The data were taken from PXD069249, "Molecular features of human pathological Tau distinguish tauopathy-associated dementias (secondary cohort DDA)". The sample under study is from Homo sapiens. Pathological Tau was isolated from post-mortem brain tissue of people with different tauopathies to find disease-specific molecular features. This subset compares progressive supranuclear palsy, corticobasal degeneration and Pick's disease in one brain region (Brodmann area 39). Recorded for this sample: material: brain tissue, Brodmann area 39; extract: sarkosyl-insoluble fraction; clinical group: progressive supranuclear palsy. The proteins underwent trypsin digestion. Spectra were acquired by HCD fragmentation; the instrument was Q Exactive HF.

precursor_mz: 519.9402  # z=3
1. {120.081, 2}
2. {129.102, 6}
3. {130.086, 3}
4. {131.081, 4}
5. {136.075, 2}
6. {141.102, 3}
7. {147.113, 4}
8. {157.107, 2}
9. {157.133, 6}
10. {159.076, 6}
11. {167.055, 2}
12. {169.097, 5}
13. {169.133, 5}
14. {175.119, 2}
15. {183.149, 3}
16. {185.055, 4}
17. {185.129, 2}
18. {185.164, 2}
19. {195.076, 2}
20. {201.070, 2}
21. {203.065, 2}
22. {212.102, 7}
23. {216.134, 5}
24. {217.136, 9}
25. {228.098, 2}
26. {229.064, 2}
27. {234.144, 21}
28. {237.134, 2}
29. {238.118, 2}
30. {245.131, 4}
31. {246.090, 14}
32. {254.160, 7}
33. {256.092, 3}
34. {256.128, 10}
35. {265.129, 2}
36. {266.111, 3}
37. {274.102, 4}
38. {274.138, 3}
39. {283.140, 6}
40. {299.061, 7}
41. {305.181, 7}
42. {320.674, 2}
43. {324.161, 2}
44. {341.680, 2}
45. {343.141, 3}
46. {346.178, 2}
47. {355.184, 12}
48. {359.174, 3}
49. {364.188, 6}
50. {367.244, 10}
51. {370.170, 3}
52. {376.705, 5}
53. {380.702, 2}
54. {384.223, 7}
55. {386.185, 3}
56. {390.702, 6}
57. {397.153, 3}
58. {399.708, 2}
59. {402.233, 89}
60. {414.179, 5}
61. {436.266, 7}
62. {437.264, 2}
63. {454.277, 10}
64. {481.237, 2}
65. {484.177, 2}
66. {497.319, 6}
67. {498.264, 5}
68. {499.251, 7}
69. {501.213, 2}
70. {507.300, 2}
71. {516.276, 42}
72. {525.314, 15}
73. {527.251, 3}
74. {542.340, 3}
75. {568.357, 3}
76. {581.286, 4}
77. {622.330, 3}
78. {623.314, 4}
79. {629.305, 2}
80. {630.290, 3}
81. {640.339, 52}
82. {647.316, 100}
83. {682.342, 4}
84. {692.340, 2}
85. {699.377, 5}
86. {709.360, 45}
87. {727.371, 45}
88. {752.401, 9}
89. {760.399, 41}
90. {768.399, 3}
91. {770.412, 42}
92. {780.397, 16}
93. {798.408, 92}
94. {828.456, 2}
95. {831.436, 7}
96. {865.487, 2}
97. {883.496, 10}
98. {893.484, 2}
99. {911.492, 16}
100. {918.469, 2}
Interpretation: RPISADSAIMNPASK
P(correct): 99%
Mods: none
Molecular formula: C65H112N20O22S
Calculated monoisotopic mass: 1556.7981 Da
Intensity explained: 90%
Cleavages seen: 13 of 14
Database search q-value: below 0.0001
Protein match: Clathrin heavy chain 1 (CLTC, Q00610)
Location: 64-78
Order not fixed by the main ion series: R1-P2
Marked peaks: y1 = 147.113 | y2 = 234.144 | y3 = 305.181 | y4 = 402.233 | y5 = 516.276 | y6 = 647.316 | y6^2 = 324.161 | y7 = 760.399 | y7^2 = 380.702 | y8 = 831.436 | y9 = 918.469 | b2 = 254.160 | b3 = 367.244 | b4 = 454.277 | b5 = 525.314 | b6 = 640.339 | b6^2 = 320.674 | b7 = 727.371 | b7^2 = 364.188 | b8 = 798.408 | b8^2 = 399.708 | b9 = 911.492 | y1-18 = 129.102 | y1-17 = 130.086 | y2-18 = 216.134 | y4-18 = 384.223 | y5-18 = 498.264 | y5-17 = 499.251 | y6-18 = 629.305 | y6-17 = 630.290 | b2-17 = 237.134 | b3-18^2 = 175.119 | b4-18 = 436.266 | b5-18 = 507.300 | b6-18 = 622.330 | b6-17 = 623.314 | b7-18 = 709.360 | b7-18^2 = 355.184 | b8-18 = 780.397 | b8-18^2 = 390.702 | b9-18 = 893.484 | a5 = 497.319 | a7 = 699.377 | a8 = 770.412 | a9 = 883.496 | internal SA-28 = 131.081 | internal PA-28 = 141.102 | internal AI-28 = 157.133 | internal SA = 159.076 | internal PA = 169.097 | internal DS-18 = 185.055 | internal AI = 185.129 | internal DS = 203.065 | internal NP = 212.102 | internal IM-28 = 217.136 | internal PAS-18 = 238.118 | internal IM = 245.131 | internal MN = 246.090 | internal SAD-18 = 256.092 | internal PAS = 256.128 | internal SAD = 274.102 | internal NPA = 283.140 | internal MNP = 343.141 | internal IMN = 359.174 | internal NPAS = 370.170 | internal MNPA = 414.179